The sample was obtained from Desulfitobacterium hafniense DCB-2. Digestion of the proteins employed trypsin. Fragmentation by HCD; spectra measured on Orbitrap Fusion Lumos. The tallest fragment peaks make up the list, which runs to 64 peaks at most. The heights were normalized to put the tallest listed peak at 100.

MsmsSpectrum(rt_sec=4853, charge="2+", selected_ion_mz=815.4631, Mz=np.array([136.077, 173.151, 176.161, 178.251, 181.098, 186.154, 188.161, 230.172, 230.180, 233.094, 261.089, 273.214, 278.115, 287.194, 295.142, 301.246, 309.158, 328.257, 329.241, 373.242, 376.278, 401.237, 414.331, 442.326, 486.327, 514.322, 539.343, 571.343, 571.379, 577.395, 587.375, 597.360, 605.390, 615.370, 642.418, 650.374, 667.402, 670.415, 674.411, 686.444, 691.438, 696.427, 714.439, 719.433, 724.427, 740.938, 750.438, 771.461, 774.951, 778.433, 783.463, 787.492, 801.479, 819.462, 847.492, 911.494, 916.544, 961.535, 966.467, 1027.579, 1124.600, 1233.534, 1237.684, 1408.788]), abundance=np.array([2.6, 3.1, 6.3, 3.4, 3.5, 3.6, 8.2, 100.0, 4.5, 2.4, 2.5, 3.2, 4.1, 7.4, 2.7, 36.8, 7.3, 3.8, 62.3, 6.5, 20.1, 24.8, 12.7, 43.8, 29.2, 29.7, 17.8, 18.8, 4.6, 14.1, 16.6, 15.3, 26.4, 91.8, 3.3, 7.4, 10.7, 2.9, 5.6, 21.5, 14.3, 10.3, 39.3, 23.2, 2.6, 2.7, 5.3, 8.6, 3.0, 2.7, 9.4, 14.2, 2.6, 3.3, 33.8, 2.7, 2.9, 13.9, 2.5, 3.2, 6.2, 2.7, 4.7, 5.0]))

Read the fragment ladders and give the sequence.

Neutral precursor mass: 1628.912 Da, from m/z 815.4631 at charge 2+.

Stepping through the y ions from the C-terminus, beginning from water plus a proton (19.018):
y1 376.278: +357.260 = K(+229.16)
y2 539.343: +163.065 = Y
y3 667.402: +128.059 = Q
y5 911.494: +244.092 = a gap consistent with M(+15.99) + P
Mass difference, last y ion to MH+: 718.42 = a gap, not read here

b-ion ladder, read starting at the N-terminus, from a single proton (1.007):
b1 329.241: +328.234 = V with the terminal +229.16
b2 442.326: +113.085 = L/I
b3 605.390: +163.064 = Y
b4 719.433: +114.043 = N

The steps fix (+229.16)-VLYN(244.092 Da)QYK(+229.16), where a mass stands for residues that they leave open. L stands for leucine or isoleucine, which have the same mass.

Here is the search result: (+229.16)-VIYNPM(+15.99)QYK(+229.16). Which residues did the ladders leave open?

- PM(+15.99): calculated 244.088, observed 244.092
Calculated mass 1628.900 Da; observed 1628.912 Da.

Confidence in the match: confident
Ions assigned:
230.172 whole tag
329.241 b1+
442.326 b2+
301.246 a1+
847.492 y5-CH4SO+
605.390 b3+
719.433 b4+
376.278 y1+
539.343 y2+
587.375 b3-H2O+
691.438 a4+
577.395 a3+
961.535 y6-CH4SO+
414.331 a2+
667.402 y3+
783.463 precursor-CH4SO++
650.374 y3-NH3+
1124.600 y7-CH4SO+
750.438 y4-CH4SO+
1237.684 y8-CH4SO+
1027.579 b7-CH4SO+
911.494 y5+
136.077 imm Y